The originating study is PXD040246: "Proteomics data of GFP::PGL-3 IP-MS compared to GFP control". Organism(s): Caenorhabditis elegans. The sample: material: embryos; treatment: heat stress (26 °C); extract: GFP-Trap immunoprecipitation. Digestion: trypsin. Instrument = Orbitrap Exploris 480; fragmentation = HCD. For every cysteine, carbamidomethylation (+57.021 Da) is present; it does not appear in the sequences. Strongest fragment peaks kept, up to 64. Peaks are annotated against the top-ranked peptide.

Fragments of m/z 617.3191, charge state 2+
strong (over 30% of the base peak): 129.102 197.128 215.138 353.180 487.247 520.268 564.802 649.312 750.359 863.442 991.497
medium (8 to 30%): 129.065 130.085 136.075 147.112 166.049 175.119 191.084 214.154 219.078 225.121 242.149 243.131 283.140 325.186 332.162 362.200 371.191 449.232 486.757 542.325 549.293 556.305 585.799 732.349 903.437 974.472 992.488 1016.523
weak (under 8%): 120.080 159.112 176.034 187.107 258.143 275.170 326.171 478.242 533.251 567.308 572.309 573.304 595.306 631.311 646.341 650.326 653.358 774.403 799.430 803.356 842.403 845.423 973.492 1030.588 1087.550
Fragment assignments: 750.359 y7+, 215.138 a2+, 863.442 y8+, 353.180 b3-H2O+, 649.312 y6+, 129.102 y1-H2O+, 487.247 y9-H2O++, 520.268 y5+, 991.497 y9+, 225.121 b2-H2O+, 371.191 b3+, 974.472 y9-NH3+, 147.112 y1+, 449.232 y4+, 243.131 b2+, 242.149 int. LQ, 362.200 y3+, 732.349 y7-H2O+, 214.154 int. LQ-CO, 130.085 y1-NH3+, 258.143 y2-NH3+, 973.492 y9-H2O+, 845.423 y8-H2O+, 275.170 y2+, 1087.550 y10-NH3+, 567.308 b5-H2O+
Proposed sequence: ELQLTEASSQK [secure]
PTMs: none
Molecular formula: C51H88N14O21
Calculated monoisotopic mass: 1232.6248 Da
Bond coverage: 9 of 10
Source protein: Mitotic chromosome and X-chromosome-associated protein mix-1 (mix-1, Q09591)
Residues: 716-726
Protein's organism: Caenorhabditis elegans
Precursor neutral mass: 1232.624 Da
Order not fixed by the main ion series: E1-L2